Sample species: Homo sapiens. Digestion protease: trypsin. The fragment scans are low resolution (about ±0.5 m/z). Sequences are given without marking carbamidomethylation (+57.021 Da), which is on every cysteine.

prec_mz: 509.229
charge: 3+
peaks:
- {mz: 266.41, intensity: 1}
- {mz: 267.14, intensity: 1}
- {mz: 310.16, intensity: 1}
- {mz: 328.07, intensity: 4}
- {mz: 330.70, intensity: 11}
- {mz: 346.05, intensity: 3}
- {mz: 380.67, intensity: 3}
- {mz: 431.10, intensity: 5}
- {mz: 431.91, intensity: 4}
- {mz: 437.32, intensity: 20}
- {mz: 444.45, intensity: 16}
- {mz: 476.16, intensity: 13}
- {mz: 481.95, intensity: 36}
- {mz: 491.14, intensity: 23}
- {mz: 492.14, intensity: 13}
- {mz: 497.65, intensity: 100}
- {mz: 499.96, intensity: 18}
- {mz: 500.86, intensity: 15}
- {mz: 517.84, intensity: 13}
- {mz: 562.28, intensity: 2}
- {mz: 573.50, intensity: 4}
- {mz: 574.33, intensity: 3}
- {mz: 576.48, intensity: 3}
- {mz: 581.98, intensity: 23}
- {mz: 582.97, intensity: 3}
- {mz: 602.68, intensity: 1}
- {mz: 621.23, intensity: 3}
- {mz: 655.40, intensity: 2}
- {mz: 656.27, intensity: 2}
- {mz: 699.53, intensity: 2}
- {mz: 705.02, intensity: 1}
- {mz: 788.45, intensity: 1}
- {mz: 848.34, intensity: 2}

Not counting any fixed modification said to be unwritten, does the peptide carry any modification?
Yep: oxidation on M3 and oxidation on M5.

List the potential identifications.
ESM[Oxidation]QM[Oxidation]QVEAERR
Estimated confidence: confident, 99%

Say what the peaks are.
330.70 -> y5++, 380.67 -> y6++, 444.45 -> y7++, 517.84 -> y8++, 581.98 -> y9++, 437.32 -> y10+++, 346.05 -> b3-H2O, 621.23 -> b5-H2O, 848.34 -> b7-H2O

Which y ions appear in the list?
y5, y6, y7, y8, y9 and y10.

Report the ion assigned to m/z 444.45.
m/z: 444.45 | Ion: y7++ | Description: the last 7 residues (QVEAERR), charge 2+